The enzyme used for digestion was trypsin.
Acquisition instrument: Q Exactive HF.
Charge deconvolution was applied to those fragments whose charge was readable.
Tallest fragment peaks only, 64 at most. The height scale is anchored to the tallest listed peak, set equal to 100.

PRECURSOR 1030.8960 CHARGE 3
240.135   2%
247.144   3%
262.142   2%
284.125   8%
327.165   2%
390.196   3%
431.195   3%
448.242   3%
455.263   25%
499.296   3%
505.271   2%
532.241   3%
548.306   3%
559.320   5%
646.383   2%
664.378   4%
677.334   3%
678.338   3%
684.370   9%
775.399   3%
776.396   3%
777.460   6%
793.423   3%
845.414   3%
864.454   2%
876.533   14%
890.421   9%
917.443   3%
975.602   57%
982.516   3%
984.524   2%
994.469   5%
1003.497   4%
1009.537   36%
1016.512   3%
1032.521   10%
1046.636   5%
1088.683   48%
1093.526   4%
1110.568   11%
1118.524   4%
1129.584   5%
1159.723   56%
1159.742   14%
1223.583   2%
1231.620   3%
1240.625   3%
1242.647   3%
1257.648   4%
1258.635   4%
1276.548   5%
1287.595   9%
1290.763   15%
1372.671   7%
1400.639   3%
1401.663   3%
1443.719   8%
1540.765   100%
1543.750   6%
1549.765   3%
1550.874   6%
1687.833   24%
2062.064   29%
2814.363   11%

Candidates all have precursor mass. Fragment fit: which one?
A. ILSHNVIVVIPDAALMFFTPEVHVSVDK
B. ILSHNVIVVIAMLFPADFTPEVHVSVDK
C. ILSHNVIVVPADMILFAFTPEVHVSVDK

B, namely ILSHNVIVVIAMLFPADFTPEVHVSVDK. Counting the matched b and y ions gives 12 for A, 18 for B and 11 for C.

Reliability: 99%
Peak assignments: y2 at 262.142, y4 at 448.242, y6 at 684.370, y9 at 1009.537, y9(2+) at 505.271, y10 at 1110.568, y11 at 1257.648, y12 at 1372.671, y13 at 1443.719, y14 at 1540.765, y15 at 1687.833, b6 at 664.378, b7 at 777.460, b8 at 876.533, b9 at 975.602, b10 at 1088.683, b11 at 1159.723, b12 at 1290.763, y11-NH3 at 1240.625, y12-NH3(2+) at 678.338, int PAD at 284.125, int FPAD at 431.195, int PADFT at 532.241